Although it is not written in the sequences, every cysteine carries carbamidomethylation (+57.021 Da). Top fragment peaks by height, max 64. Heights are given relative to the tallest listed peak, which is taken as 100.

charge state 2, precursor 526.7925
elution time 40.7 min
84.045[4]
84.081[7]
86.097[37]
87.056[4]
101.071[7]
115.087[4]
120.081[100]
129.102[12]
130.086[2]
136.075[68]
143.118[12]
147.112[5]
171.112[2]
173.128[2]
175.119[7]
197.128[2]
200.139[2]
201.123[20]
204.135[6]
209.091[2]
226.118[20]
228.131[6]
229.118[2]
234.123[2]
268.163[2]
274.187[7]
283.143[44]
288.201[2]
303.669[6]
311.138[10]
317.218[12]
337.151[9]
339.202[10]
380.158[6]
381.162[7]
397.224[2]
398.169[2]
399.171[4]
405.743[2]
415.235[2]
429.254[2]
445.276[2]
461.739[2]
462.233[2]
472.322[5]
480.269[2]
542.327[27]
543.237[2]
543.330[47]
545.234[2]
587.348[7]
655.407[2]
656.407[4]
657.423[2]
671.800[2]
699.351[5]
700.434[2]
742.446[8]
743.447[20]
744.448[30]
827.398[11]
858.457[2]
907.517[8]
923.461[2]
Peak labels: 84.045 = imm(Q-NH3) | 84.081 = imm(K-NH3) | 86.097 = imm(L/I) | 101.071 = imm(Q) | 120.081 = imm(F) | 129.102 = y_1-H2O | 130.086 = y_1-NH3 | 136.075 = imm(Y) | 143.118 = internal LG-CO | 147.112 = y_1 | 171.112 = internal LG | 173.128 = internal SL-CO | 201.123 = internal SL | 204.135 = y_2 | 226.118 = internal PQ | 283.143 = a_2 | 311.138 = b_2 | 317.218 = y_3 | 339.202 = internal LPQ | 380.158 = b_3-H2O | 398.169 = b_3 | 445.276 = y_4 | 542.327 = y_5 | 655.407 = y_6 | 742.446 = y_7
Proposed sequence: FYSLPQLGK
Chance of being right: 99%
Mods: none
Elemental formula: C51H77N11O13
Calculated mass: 1051.5702 Da
Error: +0.2 ppm
Share of listed intensity explained: 65%
Backbone bonds with an ion: 7 of 8

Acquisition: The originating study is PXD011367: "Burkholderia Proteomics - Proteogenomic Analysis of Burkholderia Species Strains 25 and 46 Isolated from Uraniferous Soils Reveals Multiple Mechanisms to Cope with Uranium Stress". This one is from Burkholderia sp. H5.7(2011). Recorded for this sample: strain: SRS-46; genome: SAMN08567954; material: cells; treatment: untreated (no uranium); dose: 0 µM uranium; time: 1 day; medium: 4 M medium with 0.04% yeast extract. Cleavage enzyme: trypsin. Acquired on Q Exactive.